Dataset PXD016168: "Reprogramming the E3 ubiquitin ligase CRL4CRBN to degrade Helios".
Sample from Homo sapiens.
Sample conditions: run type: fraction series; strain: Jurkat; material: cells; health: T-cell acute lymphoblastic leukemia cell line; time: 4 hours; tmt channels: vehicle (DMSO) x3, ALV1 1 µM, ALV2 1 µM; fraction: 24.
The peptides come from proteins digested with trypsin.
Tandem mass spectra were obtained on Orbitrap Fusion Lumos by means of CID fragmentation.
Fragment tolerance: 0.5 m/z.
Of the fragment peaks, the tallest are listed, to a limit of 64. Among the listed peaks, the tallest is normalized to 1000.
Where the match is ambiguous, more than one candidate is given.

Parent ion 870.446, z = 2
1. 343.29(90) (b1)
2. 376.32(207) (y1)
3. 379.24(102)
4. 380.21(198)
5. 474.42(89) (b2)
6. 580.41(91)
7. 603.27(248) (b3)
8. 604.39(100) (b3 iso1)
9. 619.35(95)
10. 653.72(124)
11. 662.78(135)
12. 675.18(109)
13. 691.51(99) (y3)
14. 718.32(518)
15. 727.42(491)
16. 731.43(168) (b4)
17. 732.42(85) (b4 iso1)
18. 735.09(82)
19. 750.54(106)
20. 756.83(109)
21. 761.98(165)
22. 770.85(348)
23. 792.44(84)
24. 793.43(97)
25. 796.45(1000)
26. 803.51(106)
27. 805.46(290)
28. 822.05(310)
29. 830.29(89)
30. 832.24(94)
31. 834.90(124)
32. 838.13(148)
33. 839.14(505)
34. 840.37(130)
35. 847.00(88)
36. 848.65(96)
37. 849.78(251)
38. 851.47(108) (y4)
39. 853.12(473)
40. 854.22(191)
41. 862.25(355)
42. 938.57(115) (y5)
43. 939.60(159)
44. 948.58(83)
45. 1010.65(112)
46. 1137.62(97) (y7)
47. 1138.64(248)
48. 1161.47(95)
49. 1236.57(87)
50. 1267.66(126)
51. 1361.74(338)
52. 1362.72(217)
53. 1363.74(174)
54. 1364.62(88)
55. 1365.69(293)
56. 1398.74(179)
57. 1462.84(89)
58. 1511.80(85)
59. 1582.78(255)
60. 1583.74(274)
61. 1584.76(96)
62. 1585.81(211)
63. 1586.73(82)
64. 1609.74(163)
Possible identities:
#1 [+229.1629]-LMEQASC[+57.0215]WEK[+229.1629], 90%
Modifications: a TMT 6/10/11-plex tag on the N-terminus, carbamidomethylation on C7 and a TMT 6/10/11-plex tag on K10; Chemical formula: C70[13C]8H124N16[15N]2O22S2; Matched intensity: 12%; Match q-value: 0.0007; Source protein: Histone acetyltransferase KAT6B (KAT6B, Q8WYB5); Protein positions: 1011-1020; Neutral mass: 1738.877 Da; Residues the ladder does not order: W8-E9